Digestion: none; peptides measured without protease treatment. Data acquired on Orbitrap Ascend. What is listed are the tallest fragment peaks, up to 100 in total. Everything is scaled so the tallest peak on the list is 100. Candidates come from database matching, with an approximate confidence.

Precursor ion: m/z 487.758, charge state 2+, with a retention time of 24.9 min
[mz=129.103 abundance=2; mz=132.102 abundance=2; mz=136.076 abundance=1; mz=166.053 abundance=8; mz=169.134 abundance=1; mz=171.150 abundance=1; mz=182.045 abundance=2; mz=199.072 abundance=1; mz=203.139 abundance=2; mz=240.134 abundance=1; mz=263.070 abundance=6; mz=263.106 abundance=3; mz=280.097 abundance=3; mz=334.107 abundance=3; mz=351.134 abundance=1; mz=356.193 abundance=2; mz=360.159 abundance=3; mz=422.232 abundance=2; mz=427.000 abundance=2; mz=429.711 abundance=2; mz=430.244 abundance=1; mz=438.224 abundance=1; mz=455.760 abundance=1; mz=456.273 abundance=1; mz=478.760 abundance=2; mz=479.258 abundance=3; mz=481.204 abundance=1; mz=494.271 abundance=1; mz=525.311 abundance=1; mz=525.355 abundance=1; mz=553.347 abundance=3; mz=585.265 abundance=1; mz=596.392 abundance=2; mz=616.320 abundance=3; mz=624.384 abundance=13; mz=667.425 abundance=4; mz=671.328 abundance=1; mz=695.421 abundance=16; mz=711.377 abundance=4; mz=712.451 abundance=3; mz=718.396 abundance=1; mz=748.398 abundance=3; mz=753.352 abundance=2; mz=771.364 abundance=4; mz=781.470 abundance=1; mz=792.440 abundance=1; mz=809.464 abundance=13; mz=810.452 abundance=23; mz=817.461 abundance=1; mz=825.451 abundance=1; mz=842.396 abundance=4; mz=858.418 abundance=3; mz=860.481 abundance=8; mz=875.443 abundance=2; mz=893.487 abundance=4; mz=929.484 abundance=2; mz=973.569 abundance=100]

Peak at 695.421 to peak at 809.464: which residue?
The gap amounts to 114.043; the matching residue is asparagine (N) at residue mass 114.043.

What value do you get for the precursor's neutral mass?
(m/z − 1.00728) × 2 = 973.501 Da.

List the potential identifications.
#1 VPRSIAANM[Oxidation] [almost certain]

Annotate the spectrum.
- y1, 166.053
- a2, 169.134
- y2-NH3, 263.070
- y2, 280.097
- y3-NH3, 334.107
- y3, 351.134
- y8-NH3(2+), 429.711
- y8(2+), 438.224
- prec-CH4SO(2+), 455.760
- a5, 525.355
- b5, 553.347
- a6, 596.392
- b6, 624.384
- a7, 667.425
- b7, 695.421
- a8, 781.470
- b8-NH3, 792.440
- b8, 809.464
- y8-NH3, 858.418
- y8, 875.443

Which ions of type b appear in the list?
b5, b6, b7 and b8.

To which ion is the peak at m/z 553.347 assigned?
m/z 553.347 corresponds to b5, i.e. the first 5 residues (VPRSI), charge 1+.